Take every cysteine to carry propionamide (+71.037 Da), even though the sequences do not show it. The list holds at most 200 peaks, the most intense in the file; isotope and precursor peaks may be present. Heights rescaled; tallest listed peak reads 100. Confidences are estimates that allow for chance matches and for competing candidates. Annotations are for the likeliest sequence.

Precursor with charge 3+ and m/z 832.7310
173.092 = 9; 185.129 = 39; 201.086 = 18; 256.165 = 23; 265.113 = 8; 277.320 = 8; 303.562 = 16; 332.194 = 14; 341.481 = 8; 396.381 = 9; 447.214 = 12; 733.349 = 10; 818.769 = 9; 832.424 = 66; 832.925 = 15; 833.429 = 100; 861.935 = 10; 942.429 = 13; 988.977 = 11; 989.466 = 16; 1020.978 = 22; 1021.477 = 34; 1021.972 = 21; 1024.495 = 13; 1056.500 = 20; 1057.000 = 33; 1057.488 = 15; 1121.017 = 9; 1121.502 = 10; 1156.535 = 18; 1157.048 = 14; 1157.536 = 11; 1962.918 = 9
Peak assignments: 332.194 = y3 +ANK; 447.214 = y4 +D; 942.429 = y8; 733.349 = y13^2; 861.935 = y15^2 +TR; 1020.978 = y18^2 +GNM(ox); 1056.500 = y19^2 +A; 1121.017 = y20^2 +E; 1156.535 = y21^2 +A; 185.129 = b2 +LA; 256.165 = b3 +A; 988.977 = y18-64^2; 1024.495 = y19-64^2; 173.092 = internal-AE-28; 201.086 = internal-AE; 1021.477 = y18^2 13C; 1021.972 = y18^2 13C2; 1057.000 = y19^2 13C
Best match: LAAEAGNM(ox)TRPPTDLSFNFDANK (fairly high, 90%)
Modifications: oxidation on M8
Chemical formula: C107H166N30O37S
Calculated mass: 2495.1751 Da
Precursor error: -1.6 ppm
Share of listed intensity explained: 51%
Protein match: Dystrobrevin (DTNB, A0A3Q1NJV0)
Species: Bos taurus

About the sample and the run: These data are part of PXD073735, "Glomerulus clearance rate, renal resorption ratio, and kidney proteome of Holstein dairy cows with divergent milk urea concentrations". The sample is from Bos taurus. Experimental condition: strain: German Holstein; material: kidney cortex and medulla; medium: total mixed ration, 15% crude protein. Enzyme used for proteolysis: trypsin. Mass spectrometer: Q Exactive HF.